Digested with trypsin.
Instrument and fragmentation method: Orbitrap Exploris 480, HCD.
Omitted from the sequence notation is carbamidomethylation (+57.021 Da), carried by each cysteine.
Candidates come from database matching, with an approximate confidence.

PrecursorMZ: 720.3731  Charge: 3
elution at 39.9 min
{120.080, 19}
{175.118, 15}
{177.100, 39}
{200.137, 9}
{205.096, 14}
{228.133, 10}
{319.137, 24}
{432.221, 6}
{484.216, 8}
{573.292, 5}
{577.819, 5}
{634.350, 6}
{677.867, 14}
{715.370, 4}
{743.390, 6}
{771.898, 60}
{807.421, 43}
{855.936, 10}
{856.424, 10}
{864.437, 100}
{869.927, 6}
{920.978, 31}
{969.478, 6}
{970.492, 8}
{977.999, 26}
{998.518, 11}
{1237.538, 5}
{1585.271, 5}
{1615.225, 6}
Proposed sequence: GFNLNAGMSLRPVSAAPSVDR
Assignment confidence: 99%
Modifications: none
Chemical formula: C92H151N29O29S
Calculated monoisotopic mass: 2158.0953 Da
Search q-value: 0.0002
Measured neutral mass: 2158.097 Da
Order not fixed by the main ion series: G1-F2, P12-S14, P17-D20
Annotation:
{120.080, 19} immonium F
{175.118, 15} y1+
{177.100, 39} a2+
{200.137, 9} NL-CO internal
{205.096, 14} b2+
{228.133, 10} NL internal
{319.137, 24} b3+
{432.221, 6} b4+
{484.216, 8} n/a
{573.292, 5} y5+
{577.819, 5} y11++
{634.350, 6} y12++
{677.867, 14} y13++
{715.370, 4} y7+
{743.390, 6} y14++
{771.898, 60} y15++
{807.421, 43} y16++
{855.936, 10} n/a
{856.424, 10} n/a
{864.437, 100} y17++
{869.927, 6} n/a
{920.978, 31} y18++
{969.478, 6} y19-NH3++
{970.492, 8} n/a
{977.999, 26} y19++
{998.518, 11} y10+
{1237.538, 5} n/a
{1585.271, 5} n/a
{1615.225, 6} n/a